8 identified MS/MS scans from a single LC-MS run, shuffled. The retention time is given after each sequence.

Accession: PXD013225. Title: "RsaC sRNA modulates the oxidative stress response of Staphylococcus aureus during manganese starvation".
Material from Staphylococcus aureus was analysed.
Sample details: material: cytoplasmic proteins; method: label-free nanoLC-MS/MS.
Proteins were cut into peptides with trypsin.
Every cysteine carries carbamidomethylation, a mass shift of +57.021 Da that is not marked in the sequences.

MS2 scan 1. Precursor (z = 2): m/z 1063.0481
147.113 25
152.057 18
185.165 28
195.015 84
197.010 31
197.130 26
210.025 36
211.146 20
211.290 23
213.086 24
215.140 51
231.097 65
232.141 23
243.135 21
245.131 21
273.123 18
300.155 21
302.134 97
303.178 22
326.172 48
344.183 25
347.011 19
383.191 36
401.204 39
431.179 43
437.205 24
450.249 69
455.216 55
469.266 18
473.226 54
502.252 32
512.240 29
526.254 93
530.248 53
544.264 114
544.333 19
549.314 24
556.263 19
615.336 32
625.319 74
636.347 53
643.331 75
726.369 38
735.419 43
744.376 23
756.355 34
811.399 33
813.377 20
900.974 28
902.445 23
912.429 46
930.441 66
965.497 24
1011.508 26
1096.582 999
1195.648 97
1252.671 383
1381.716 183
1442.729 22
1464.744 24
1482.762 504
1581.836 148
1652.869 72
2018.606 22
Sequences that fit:
#1 EITEAVTEGVPTYVSVFAGR | 99%
What each peak is: 197.13 internal-VP, 213.09 internal-TE-H2O, 215.14 a2, 231.10 internal-TE, 232.14 y2, 243.14 b2, 300.16 internal-EAV, 302.13 internal-TEA, 303.18 y3, 326.17 b3-H2O, 344.18 b3, 383.19 internal-EGVP, 401.20 internal-TEAV, 450.25 y4, 455.22 b4-H2O, 473.23 b4, 526.25 b5-H2O, 544.26 b5, 549.31 y5, 615.34 a6, 625.32 b6-H2O, 636.35 y6, 643.33 b6, 726.37 b7-H2O, 735.42 y7, 744.38 b7, 902.45 a9, 912.43 b9-H2O, 930.44 b9, 1011.51 b10-H2O, 1096.58 y10, 1195.65 y11, 1252.67 y12, 1381.72 y13, 1464.74 y14-H2O, 1482.76 y14, 1581.84 y15, 1652.87 y16
Elution time: 133.9 minutes

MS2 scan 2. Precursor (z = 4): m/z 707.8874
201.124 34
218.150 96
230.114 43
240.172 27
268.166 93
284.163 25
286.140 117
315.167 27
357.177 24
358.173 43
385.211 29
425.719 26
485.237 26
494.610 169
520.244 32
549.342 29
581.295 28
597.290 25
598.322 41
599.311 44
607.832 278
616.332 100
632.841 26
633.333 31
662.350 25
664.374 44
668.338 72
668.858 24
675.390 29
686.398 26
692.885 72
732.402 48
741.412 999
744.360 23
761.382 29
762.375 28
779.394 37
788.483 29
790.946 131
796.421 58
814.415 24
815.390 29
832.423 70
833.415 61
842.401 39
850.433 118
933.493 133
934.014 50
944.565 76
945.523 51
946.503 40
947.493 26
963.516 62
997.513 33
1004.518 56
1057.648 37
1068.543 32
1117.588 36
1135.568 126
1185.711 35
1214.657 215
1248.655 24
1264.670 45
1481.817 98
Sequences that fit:
#1 TSISNIYAIGDIVPGLPLAHKASYEAK | 99%
What each peak is: 201.12 y2-NH3, 218.15 y2, 268.17 internal-PGL, 284.16 b3-H2O, 286.14 internal-IGD, 315.17 internal-ISN, 357.18 internal-AIGD, 385.21 internal-GDIV, 485.24 b5-H2O, 494.61 y14^3+, 549.34 internal-PGLPLA, 597.29 y5, 598.32 b6-H2O, 599.31 b6-NH3, 607.83 y11^2+, 616.33 b6, 664.37 y12^2+, 692.89 y13^2+, 732.40 y14-H2O^2+, 741.41 y14^2+, 761.38 b7-H2O, 762.38 b7-NH3, 779.39 b7, 790.95 y15^2+, 796.42 y7, 832.42 b8-H2O, 850.43 b8, 963.52 b9, 1004.52 y9, 1135.57 b11, 1214.66 y11, 1248.66 b12, 1481.82 y14
Elution time: 141.0 minutes

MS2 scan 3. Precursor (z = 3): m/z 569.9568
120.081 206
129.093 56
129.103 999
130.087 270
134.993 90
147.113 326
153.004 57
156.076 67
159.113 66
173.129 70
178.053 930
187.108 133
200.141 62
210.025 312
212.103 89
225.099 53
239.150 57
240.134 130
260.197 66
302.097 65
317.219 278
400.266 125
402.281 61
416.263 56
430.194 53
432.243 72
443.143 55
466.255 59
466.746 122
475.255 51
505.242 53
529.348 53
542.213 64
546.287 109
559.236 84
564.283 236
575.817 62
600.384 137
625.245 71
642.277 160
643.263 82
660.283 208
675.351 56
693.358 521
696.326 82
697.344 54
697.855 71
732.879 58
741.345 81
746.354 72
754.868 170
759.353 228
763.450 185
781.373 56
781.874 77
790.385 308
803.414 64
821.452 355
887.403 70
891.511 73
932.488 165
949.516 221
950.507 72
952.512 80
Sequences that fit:
#1 KADDETVQKFNDGLK | 99%
What each peak is: 120.08 immonium F, 129.10 y1-H2O, 130.09 y1-NH3, 147.11 y1, 159.11 y3^2+, 200.14 b2, 260.20 y2, 302.10 internal-ADD, 317.22 y3, 430.19 b4, 432.24 y4, 466.26 y8-H2O^2+, 466.75 y8-NH3^2+, 475.26 y8^2+, 505.24 internal-KFND, 542.21 b5-NH3, 546.29 y5, 559.24 b5, 564.28 prec-NH3^3+, 642.28 b6-H2O, 643.26 b6-NH3, 660.28 b6, 675.35 y6-H2O, 693.36 y6, 696.33 b12^2+, 697.34 y12^2+, 741.35 b7-H2O, 746.35 y13-NH3^2+, 754.87 y13^2+, 759.35 b7, 781.37 b14^2+, 781.87 y14-NH3^2+, 790.39 y14^2+, 821.45 y7, 887.40 b8, 932.49 y8-NH3, 949.52 y8
Elution time: 89.2 minutes

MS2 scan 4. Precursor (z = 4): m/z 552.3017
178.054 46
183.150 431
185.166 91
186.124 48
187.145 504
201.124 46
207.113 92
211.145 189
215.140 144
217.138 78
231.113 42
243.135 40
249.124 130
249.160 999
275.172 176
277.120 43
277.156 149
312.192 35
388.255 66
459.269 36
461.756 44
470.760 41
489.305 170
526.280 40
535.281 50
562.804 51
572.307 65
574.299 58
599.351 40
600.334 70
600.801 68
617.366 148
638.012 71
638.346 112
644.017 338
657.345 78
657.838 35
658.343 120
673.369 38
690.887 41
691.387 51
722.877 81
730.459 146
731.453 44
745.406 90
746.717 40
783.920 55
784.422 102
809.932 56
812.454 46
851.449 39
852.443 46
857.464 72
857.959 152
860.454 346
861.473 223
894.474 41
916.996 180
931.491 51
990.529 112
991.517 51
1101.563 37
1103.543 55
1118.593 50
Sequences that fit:
#1 YIPLTEKDKQEMLQTIGAK | 99%
What each peak is: 183.15 internal-IP-CO, 187.15 internal-LT-CO, 201.12 y2-NH3, 211.15 internal-IP, 215.14 internal-LT, 249.16 a2, 275.17 y3, 277.16 b2, 312.19 internal-PLT, 388.26 y4, 489.31 y5, 599.35 y6-H2O, 600.33 y6-NH3, 617.37 y6, 644.02 y17^3+, 745.41 y13^2+, 809.93 y14^2+, 851.45 y15-H2O^2+, 860.45 y15^2+, 917.00 y16^2+, 990.53 y9, 1101.56 y10-NH3, 1118.59 y10
Elution time: 135.1 minutes

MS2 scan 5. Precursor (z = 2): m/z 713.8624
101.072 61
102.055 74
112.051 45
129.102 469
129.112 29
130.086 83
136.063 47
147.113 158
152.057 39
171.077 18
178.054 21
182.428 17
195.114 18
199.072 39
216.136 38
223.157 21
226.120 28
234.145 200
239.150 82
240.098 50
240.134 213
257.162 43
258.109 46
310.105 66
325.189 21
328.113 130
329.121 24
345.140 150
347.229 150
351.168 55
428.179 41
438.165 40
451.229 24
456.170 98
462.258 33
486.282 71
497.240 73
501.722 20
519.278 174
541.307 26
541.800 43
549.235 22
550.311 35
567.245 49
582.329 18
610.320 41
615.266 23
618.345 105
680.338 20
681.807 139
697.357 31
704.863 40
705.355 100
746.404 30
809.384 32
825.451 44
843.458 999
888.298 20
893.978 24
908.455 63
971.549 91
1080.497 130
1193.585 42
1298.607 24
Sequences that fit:
#1 [-17.0265]-QSEQKPQVGDLSK | 99%
What each peak is: 101.07 immonium Q, 102.06 immonium E, 129.10 y1-H2O, 130.09 y1-NH3, 147.11 y1, 171.08 a2, 199.07 b2, 216.14 y2-H2O, 226.12 internal-PQ, 234.15 y2, 240.10 internal-EQ-H2O, 257.16 internal-QK, 258.11 internal-EQ, 310.11 b3-H2O, 325.19 internal-PQV, 328.11 b3, 345.14 internal-SEQ, 347.23 y3, 428.18 a4, 438.17 b4-H2O, 456.17 b4, 462.26 y4, 486.28 y9^2+, 497.24 internal-PQVGD, 519.28 y5, 541.31 y10-H2O^2+, 541.80 y10-NH3^2+, 550.31 y10^2+, 567.25 b5-NH3, 610.32 internal-PQVGDL, 618.35 y6, 704.86 prec-H2O^2+, 705.36 prec-NH3^2+, 746.40 y7, 809.38 b7, 825.45 y8-H2O, 843.46 y8, 908.46 b8, 971.55 y9, 1080.50 b10, 1193.59 b11
Elution time: 57.4 minutes

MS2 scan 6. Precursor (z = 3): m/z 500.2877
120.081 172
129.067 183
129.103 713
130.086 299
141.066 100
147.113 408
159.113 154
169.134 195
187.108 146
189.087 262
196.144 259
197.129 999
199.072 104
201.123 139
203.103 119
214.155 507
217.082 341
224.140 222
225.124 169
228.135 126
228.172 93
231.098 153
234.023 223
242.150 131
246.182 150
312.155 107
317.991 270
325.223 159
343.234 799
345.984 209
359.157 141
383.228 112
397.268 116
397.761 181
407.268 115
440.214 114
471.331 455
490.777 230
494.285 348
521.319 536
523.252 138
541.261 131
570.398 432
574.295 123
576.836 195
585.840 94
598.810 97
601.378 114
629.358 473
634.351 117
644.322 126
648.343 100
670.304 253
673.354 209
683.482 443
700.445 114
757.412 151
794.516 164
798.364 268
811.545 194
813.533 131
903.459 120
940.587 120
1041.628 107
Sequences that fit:
#1 QLSETEQLVKPVK | 99%
What each peak is: 129.10 y1-H2O, 130.09 y1-NH3, 147.11 y1, 169.13 internal-PV-CO, 189.09 internal-SE-CO, 197.13 internal-PV, 199.07 internal-SE-H2O, 201.12 internal-LS, 203.10 internal-ET-CO, 214.16 a2, 217.08 internal-SE, 224.14 b2-H2O, 225.12 b2-NH3, 228.17 y2-H2O, 231.10 internal-ET, 242.15 b2, 246.18 y2, 312.16 b3-NH3, 325.22 y3-H2O, 343.23 y3, 359.16 internal-TEQ, 397.76 y7-NH3^2+, 440.21 b4-H2O, 471.33 y4, 494.29 prec-H2O^3+, 521.32 y9^2+, 541.26 b5-H2O, 570.40 y5, 576.84 y10-H2O^2+, 585.84 y10^2+, 629.36 y11^2+, 670.30 b6-H2O, 683.48 y6, 794.52 y7-NH3, 798.36 b7-H2O, 811.55 y7, 940.59 y8, 1041.63 y9
Elution time: 76.4 minutes

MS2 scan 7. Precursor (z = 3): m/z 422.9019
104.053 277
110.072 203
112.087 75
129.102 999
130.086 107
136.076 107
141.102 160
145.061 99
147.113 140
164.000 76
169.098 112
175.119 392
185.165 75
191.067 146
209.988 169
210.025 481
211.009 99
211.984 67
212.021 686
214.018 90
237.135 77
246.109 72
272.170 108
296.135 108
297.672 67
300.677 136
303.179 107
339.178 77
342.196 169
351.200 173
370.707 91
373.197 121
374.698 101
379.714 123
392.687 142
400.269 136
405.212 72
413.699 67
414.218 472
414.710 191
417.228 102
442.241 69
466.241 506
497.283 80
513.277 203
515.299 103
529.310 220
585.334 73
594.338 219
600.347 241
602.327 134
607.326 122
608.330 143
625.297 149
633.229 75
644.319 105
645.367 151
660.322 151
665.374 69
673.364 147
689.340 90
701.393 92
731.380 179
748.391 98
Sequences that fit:
#1 RVTGTSAKYQR | 99%
What each peak is: 112.09 immonium R-NH3, 136.08 immonium Y, 175.12 y1, 297.67 y4^2+, 303.18 y2, 417.23 prec-NH3^3+, 466.24 y3, 497.28 b5-H2O, 515.30 b5, 594.34 y4, 602.33 b6, 645.37 a7, 665.37 y5, 673.36 b7
Apparently also in the isolation window: GTHSELMASHAK (3+), giving 147.11 y1, 296.14 b3, 442.24 y4, 513.28 y5, 625.30 b6, 644.32 y6
Elution time: 57.3 minutes

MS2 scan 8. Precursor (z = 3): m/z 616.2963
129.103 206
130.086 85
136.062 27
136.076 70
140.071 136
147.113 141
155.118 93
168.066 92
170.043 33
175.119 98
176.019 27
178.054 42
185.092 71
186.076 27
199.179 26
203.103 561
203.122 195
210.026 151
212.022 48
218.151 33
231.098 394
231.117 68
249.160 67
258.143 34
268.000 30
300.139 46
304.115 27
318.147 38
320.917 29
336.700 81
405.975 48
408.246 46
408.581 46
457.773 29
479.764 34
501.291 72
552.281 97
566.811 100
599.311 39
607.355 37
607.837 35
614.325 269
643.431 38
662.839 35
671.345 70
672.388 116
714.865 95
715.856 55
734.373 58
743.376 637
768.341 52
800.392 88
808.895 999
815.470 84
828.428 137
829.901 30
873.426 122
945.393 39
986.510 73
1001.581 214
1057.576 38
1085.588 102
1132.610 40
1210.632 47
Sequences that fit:
#1 TEMGSNPTELDQVNRR | 99%
What each peak is: 175.12 y1, 203.10 a2, 231.10 b2, 336.70 y5^2+, 614.33 y10^2+, 662.84 y11-NH3^2+, 671.35 y11^2+, 672.39 y5, 714.87 y12^2+, 734.37 y13-H2O^2+, 743.38 y13^2+, 808.90 y14^2+
Elution time: 72.7 minutes